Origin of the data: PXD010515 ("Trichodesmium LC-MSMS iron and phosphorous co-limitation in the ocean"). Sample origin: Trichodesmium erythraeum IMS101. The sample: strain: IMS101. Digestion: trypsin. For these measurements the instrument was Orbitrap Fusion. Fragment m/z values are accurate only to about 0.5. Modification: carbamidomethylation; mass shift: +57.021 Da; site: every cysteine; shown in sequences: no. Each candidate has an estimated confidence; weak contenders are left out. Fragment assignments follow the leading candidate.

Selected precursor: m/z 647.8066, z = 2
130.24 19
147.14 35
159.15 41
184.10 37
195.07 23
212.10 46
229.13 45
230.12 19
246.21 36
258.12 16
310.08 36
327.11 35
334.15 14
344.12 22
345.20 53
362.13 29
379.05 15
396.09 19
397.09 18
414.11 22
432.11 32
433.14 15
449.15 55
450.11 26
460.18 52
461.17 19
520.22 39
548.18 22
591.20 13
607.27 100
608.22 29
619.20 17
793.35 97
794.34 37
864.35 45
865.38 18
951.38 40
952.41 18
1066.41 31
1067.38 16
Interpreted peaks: y5 (607.27), y6 (793.35), y3 (345.20), y4 (460.18), b2-NH3 (212.10), y7 (864.35), b2 or y2-NH3 (229.13), imm(W) (159.15), y8 (951.38), y6 isotope (794.34), y2 (246.21), y1 (147.14), y3-H2O or b3-NH3 (327.11), y9 (1066.41), y5 isotope (608.22), b4-NH3 (414.11), b3 (344.12), y4 isotope (461.17), y8 isotope (952.41), y7 isotope (865.38), y9 isotope (1067.38), y10 2+ (591.20)
Suggested sequence: NNDSAWFDVVK - 99%
Modified residues: none | Formula: C58H83N15O19 | Monoisotopic mass: 1293.5990 Da | Intensity explained: 65% | Bond coverage: 10 of 10 | From protein: Extracellular solute-binding protein, family 3 (Tery_1998, Q113S7) | Position in protein: 235-245